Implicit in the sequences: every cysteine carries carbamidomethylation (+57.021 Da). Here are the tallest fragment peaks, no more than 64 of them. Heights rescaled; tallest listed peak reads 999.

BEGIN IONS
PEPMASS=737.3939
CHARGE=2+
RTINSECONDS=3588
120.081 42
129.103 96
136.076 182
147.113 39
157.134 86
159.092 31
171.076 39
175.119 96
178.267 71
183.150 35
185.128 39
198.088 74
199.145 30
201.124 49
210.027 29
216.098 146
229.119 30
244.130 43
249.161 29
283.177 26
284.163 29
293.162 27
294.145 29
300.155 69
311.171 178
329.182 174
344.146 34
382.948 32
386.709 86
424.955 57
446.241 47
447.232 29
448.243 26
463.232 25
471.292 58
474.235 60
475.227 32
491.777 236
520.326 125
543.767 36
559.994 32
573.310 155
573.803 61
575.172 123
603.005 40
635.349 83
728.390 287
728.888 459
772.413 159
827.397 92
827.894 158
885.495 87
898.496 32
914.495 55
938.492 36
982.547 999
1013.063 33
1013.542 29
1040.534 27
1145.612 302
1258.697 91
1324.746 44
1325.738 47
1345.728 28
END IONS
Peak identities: 120.08 = immonium F | 136.08 = immonium Y | 175.12 = y1+ | 198.09 = b2-H2O+ | 201.12 = int. SI | 216.10 = b2+ | 311.17 = b3-H2O+ | 329.18 = b3+ | 386.71 = y6++ | 463.23 = int. PLHD | 474.24 = b4-H2O+ | 491.78 = y8++ | 520.33 = y4+ | 573.31 = y9++ | 635.35 = y5+ | 728.39 = precursor-H2O++ | 728.89 = precursor-NH3++ | 772.41 = y6+ | 885.50 = y7+ | 982.55 = y8+ | 1145.61 = y9+ | 1258.70 = y10+ | 1345.73 = y11+
Sequence: QSIYPLHDVFVR
Probability: 0.99
Mods: none | Elemental formula: C69H104N18O18 | Calculated monoisotopic mass: 1472.7776 Da | Error: -3.0 ppm | Explained intensity: 68% | Cleavages seen: 9 of 11 | Measured neutral mass: 1472.773 Da

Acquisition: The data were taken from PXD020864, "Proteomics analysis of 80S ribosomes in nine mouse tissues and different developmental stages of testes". Species: Mus musculus. Sample conditions: material: kidney; time: adult; extract: 80S ribosome (monosome) proteins. The proteins had been digested by trypsin. Instrument: Orbitrap Fusion Lumos (fragmentation by HCD).